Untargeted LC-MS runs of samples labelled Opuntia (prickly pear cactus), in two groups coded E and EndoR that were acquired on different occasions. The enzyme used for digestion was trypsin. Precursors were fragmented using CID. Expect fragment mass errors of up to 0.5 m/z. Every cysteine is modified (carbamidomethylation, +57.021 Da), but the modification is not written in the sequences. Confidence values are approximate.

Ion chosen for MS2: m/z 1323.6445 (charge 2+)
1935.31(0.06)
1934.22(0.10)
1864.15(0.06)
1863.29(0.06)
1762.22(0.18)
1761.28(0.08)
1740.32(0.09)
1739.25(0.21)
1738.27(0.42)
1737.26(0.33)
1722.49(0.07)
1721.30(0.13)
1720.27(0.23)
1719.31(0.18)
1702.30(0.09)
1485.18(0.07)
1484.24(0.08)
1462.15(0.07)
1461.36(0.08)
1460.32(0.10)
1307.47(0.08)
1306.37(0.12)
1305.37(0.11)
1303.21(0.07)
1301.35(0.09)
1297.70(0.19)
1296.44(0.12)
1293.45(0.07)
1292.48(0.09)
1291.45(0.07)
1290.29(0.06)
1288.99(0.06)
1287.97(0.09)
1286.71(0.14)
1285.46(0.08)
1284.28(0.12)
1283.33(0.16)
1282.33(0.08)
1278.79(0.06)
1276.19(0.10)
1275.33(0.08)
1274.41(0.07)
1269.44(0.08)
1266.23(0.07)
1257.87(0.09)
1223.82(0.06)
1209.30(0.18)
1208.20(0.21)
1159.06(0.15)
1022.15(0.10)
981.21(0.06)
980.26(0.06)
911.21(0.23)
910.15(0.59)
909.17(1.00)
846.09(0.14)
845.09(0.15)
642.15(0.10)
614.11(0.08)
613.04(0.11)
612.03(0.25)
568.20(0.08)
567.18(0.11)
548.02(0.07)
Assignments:
909.17,y8
910.15,y8 isotope
Suggested sequence: TSLVNVVATGGYSEDMIPTVGFNM(+15.99)K
Match confidence: 90%
Not ruled out: n/a
Theoretical neutral mass: 2645.2717 Da; Precursor error: +1.0 ppm; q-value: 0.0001